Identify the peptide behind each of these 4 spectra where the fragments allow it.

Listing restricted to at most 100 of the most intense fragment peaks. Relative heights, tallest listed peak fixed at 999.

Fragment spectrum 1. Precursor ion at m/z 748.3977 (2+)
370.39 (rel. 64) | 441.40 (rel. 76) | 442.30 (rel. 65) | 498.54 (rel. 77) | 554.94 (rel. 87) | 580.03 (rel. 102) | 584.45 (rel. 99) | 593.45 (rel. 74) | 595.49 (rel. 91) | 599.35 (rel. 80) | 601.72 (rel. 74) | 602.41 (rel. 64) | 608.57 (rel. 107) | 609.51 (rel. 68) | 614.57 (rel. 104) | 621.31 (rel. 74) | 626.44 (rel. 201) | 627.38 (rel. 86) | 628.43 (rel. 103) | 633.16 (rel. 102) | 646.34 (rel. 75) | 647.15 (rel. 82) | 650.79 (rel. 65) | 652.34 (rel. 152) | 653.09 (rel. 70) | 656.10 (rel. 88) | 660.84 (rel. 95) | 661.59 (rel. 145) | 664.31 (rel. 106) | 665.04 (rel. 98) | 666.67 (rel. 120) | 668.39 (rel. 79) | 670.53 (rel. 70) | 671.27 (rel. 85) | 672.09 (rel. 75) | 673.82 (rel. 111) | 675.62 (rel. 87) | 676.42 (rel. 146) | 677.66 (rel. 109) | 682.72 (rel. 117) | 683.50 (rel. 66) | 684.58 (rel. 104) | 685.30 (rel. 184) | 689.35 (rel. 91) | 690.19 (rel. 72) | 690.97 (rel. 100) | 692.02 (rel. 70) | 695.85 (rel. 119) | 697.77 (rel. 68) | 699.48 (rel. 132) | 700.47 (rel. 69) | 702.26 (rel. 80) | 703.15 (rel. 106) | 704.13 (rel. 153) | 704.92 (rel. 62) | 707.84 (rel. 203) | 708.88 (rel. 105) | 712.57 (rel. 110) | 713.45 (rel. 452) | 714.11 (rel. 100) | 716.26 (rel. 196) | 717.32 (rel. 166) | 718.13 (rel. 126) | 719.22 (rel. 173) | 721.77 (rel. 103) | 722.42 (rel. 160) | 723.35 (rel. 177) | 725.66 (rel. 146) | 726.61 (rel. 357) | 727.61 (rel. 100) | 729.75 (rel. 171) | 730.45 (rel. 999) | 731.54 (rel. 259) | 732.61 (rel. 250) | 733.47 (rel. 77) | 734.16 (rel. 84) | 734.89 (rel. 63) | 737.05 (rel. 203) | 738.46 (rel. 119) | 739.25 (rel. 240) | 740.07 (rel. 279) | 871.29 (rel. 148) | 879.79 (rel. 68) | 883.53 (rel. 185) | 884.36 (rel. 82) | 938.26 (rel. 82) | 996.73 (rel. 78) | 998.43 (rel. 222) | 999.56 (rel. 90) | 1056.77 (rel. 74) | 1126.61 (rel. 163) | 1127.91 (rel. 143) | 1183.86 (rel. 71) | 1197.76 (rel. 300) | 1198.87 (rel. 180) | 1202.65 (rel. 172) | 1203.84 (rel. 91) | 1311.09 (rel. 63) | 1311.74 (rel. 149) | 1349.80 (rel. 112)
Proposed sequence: [Carbamidomethyl]-KIAKDEGANAFFK (70%); or K[Carbamidomethyl]IAKDEGANAFFK (15%)
The doubt is over which residue is modified.
Matched peaks for the leading candidate: {"370.39": "b3", "441.40": "y3", "498.54": "b4", "595.49": "b5-H2O", "599.35": "y11++", "626.44": "y5", "627.38": "y5 13C", "656.10": "y12++", "883.53": "y8", "884.36": "y8 13C", "998.43": "y9", "999.56": "y9 13C", "1126.61": "y10", "1197.76": "y11", "1198.87": "y11 13C", "1202.65": "b11", "1203.84": "b11 13C", "1349.80": "b12"}

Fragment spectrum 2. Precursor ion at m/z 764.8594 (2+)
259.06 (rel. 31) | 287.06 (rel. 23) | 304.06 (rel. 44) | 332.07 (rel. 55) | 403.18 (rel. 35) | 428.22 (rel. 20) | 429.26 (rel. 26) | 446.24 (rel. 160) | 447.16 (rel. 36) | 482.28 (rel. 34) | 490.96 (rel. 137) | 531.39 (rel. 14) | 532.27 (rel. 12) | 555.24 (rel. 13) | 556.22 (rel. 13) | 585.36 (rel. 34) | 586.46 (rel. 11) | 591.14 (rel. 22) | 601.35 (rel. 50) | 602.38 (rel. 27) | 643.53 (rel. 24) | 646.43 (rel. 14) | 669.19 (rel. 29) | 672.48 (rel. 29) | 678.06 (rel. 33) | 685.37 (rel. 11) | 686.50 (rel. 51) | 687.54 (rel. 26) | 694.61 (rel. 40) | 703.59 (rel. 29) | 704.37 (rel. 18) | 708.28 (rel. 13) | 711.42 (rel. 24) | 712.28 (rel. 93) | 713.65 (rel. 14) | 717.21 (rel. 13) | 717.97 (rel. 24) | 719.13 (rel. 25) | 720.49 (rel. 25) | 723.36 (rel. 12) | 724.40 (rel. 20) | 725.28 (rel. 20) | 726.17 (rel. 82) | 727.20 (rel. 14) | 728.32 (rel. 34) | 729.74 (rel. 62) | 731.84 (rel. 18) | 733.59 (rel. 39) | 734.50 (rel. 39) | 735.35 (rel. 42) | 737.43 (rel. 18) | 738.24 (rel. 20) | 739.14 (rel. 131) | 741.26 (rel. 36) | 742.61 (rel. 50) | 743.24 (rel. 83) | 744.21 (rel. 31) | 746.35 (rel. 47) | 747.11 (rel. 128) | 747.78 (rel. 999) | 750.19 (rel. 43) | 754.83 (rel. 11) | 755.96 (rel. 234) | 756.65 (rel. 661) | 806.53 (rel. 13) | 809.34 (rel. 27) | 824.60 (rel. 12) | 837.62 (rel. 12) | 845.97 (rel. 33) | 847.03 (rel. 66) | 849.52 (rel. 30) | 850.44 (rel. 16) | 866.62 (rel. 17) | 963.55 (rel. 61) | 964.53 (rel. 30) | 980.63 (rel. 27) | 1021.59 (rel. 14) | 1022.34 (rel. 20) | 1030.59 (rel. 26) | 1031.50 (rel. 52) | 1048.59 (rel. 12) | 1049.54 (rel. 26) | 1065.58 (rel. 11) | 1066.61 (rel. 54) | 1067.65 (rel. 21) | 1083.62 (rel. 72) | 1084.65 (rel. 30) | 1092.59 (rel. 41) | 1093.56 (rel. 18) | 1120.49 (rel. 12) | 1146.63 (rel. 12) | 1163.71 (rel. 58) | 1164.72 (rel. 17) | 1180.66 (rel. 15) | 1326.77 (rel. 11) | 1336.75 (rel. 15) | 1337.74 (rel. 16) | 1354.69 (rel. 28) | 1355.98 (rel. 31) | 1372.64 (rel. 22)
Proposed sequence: [Carbamidomethyl]-QYAENYTRPSSR (75%)
Matched peaks: {"403.18": "b3-NH3", "429.26": "y4-NH3", "446.24": "y4", "447.16": "y4 13C", "490.96": "y8++", "585.36": "y5-NH3", "586.46": "y5-NH3 13C", "755.96": "p-H2O++", "809.34": "b6-NH3", "849.52": "y7-NH3", "850.44": "y7-NH3 13C", "963.55": "y8-NH3", "964.53": "y8-NH3 13C", "980.63": "y8", "1066.61": "b8-NH3", "1067.65": "b8-NH3 13C", "1083.62": "b8", "1084.65": "b8 13C", "1092.59": "y9-NH3", "1093.56": "y9-NH3 13C", "1354.69": "b11"}

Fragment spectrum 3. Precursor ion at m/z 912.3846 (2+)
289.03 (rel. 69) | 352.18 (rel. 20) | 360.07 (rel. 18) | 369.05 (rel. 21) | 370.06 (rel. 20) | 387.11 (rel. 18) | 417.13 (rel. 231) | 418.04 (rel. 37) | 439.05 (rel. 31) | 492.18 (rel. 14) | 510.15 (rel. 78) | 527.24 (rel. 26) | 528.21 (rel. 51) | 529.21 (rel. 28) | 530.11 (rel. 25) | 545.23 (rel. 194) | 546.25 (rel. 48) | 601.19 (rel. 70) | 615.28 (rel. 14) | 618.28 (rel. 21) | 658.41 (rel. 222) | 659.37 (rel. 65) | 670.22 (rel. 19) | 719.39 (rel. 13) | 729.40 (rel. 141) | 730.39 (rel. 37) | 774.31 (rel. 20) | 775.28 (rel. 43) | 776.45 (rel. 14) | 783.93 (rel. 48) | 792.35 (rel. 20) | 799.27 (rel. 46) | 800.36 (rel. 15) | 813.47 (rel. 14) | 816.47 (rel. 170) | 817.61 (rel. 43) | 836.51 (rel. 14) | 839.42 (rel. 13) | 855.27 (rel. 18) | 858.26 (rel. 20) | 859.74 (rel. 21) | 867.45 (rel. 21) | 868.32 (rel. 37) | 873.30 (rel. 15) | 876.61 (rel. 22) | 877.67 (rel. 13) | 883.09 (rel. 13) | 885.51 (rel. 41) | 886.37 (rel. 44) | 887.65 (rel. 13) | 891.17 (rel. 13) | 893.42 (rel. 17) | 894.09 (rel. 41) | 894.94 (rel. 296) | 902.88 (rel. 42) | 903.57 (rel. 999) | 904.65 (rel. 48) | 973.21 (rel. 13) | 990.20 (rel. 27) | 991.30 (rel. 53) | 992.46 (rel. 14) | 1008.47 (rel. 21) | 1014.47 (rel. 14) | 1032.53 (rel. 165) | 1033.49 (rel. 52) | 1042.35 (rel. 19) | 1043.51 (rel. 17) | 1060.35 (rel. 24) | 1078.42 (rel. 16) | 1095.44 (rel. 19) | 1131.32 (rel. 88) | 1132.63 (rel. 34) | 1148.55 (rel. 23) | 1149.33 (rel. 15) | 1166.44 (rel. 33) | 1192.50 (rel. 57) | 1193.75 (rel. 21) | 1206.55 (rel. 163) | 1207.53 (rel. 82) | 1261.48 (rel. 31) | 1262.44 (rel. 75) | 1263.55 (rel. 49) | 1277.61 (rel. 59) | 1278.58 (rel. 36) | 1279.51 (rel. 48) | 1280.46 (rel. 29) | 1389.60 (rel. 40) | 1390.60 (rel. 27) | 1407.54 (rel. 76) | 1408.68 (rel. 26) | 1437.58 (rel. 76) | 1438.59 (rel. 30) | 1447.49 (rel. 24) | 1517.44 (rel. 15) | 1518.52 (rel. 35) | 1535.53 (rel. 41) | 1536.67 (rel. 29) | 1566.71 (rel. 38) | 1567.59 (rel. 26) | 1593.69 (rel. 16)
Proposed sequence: QEEC[Carbamidomethyl]AC[Propionamide]ESSALQGAGGR (90%)
Matched peaks: {"289.03": "y3", "369.05": "b3-H2O", "417.13": "y5", "418.04": "y5 13C", "527.24": "y6-H2O", "528.21": "y6-NH3", "545.23": "y6", "546.25": "y6 13C", "601.19": "b5-NH3", "618.28": "b5", "658.41": "y7", "659.37": "y7 13C", "729.40": "y8", "730.39": "y8 13C", "774.31": "b6-H2O", "775.28": "b6-NH3", "776.45": "b6-NH3 13C", "783.93": "y15++", "816.47": "y9", "817.61": "y9 13C", "885.51": "y10-H2O", "886.37": "y10-NH3", "991.30": "b8-NH3", "992.46": "b8-NH3 13C", "1008.47": "b8", "1032.53": "y11", "1033.49": "y11 13C", "1166.44": "b10", "1206.55": "y12", "1207.53": "y12 13C", "1261.48": "b11-H2O", "1262.44": "b11-NH3", "1263.55": "b11-NH3 13C", "1277.61": "y13", "1278.58": "y13 13C", "1279.51": "b11", "1280.46": "b11 13C", "1389.60": "b12-H2O", "1407.54": "b12", "1408.68": "b12 13C", "1437.58": "y14", "1438.59": "y14 13C", "1447.49": "b13-NH3", "1518.52": "b14-NH3", "1535.53": "b14", "1536.67": "b14 13C", "1566.71": "y15", "1567.59": "y15 13C"}

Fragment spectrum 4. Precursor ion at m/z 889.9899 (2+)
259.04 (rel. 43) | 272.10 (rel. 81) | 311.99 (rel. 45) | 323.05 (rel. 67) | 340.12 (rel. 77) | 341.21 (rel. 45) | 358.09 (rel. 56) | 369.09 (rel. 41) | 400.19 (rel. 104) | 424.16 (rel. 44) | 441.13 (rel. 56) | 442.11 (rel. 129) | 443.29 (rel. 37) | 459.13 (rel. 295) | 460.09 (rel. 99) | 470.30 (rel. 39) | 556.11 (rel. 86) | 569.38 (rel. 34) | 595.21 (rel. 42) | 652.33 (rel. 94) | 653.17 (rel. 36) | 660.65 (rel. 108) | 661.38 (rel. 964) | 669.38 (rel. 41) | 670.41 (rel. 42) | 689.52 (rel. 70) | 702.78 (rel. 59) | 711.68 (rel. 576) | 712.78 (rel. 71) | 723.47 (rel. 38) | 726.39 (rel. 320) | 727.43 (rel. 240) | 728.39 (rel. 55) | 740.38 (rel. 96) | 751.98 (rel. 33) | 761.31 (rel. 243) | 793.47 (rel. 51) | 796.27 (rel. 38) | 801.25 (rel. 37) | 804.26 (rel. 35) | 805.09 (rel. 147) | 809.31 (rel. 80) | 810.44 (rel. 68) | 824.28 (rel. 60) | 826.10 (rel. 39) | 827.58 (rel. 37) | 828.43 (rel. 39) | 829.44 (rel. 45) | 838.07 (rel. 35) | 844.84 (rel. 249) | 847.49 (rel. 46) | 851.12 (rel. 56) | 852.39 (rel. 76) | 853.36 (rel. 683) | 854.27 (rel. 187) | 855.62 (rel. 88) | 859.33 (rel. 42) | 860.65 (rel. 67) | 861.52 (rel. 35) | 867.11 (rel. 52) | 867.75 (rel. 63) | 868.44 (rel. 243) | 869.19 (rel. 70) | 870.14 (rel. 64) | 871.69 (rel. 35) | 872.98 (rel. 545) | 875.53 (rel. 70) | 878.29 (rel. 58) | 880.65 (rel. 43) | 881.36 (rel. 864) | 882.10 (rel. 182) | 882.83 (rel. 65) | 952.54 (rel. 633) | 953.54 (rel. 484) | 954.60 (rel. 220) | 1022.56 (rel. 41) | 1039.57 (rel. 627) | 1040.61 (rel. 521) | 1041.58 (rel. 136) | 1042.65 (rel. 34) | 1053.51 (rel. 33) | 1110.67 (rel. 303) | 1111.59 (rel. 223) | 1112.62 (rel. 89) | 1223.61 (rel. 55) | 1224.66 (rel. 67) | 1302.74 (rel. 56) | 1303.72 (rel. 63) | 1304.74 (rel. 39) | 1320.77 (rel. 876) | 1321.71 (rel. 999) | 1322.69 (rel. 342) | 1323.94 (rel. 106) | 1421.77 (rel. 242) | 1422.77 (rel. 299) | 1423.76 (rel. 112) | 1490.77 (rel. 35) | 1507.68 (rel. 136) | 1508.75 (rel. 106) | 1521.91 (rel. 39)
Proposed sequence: [Carbamidomethyl]-NSVTPLASPEPTKKPR (75%)
Matched peaks: {"259.04": "b2", "272.10": "y2", "340.12": "b3-H2O", "358.09": "b3", "400.19": "y3", "441.13": "b4-H2O", "442.11": "b4-NH3", "443.29": "b4-NH3 13C", "459.13": "b4", "460.09": "b4 13C", "556.11": "b5 or y10++", "652.33": "b6-NH3", "653.17": "b6-NH3 13C", "661.38": "y12++", "669.38": "b6", "711.68": "y13++", "723.47": "b7-NH3", "726.39": "y6", "740.38": "b7", "809.31": "b8-H2O", "855.62": "y7", "881.36": "p-H2O++", "952.54": "y8", "953.54": "y8 13C", "1022.56": "y9-NH3", "1039.57": "y9", "1040.61": "y9 13C", "1053.51": "b10", "1110.67": "y10", "1111.59": "y10 13C", "1302.74": "y12-H2O", "1303.72": "y12-NH3", "1304.74": "y12-NH3 13C", "1320.77": "y12", "1421.77": "y13", "1490.77": "b14-NH3", "1507.68": "b14", "1508.75": "b14 13C"}

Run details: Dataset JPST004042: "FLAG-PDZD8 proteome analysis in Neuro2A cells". The specimen is from Mus musculus. For digestion, trypsin was used. Instrument of acquisition: LTQ Orbitrap. Fragment masses are of low resolution, good to about 0.5 m/z.